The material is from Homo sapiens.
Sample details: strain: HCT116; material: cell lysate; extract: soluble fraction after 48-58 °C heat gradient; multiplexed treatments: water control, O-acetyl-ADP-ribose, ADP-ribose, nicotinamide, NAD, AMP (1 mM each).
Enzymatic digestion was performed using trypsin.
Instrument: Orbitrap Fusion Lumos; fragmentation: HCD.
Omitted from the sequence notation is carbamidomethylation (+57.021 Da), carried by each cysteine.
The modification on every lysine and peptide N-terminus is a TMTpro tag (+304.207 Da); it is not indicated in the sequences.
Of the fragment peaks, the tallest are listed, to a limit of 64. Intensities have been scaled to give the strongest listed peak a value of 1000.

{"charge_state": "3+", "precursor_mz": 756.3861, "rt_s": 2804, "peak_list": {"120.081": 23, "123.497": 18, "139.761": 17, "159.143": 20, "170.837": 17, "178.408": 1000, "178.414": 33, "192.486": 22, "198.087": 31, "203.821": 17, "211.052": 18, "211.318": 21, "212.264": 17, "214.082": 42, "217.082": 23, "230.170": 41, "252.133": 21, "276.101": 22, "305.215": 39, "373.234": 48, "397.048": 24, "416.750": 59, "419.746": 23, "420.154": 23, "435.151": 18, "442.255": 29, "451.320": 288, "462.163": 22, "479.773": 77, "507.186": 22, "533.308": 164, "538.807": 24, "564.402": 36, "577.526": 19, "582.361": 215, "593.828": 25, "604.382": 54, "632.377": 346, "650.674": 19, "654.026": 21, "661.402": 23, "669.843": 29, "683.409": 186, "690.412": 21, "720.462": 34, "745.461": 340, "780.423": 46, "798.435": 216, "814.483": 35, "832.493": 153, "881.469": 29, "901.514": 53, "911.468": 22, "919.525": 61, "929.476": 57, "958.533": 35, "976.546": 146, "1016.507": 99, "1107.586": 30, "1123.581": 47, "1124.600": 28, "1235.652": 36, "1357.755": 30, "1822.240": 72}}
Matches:
1. PMVISSGM(ox)QSMDTMK: 99%
Mods: oxidation on M8
Elemental formula: C82[13C]14H165N19[15N]4O30S4
Error: +1.7 ppm
Explained intensity: 56%
Cleavages seen: 13 of 14
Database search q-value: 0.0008
Observed mass: 2266.136 Da
Residues the ladder does not order: P1-M2
Annotation:
451.320	y1
582.361	y2
683.409	y3
798.435	y4
929.476	y5
1016.507	y6
533.308	b2
632.377	b3
745.461	b4
832.493	b5
919.525	b6
976.546	b7
1123.581	b8
780.423	y4-H2O
911.468	y5-H2O
814.483	b5-H2O
901.514	b6-H2O
958.533	b7-H2O
604.382	a3
217.082	int DT
276.101	int M(ox)Q
420.154	int SGM(ox)Q
462.163	int QSMD
305.215	intact tag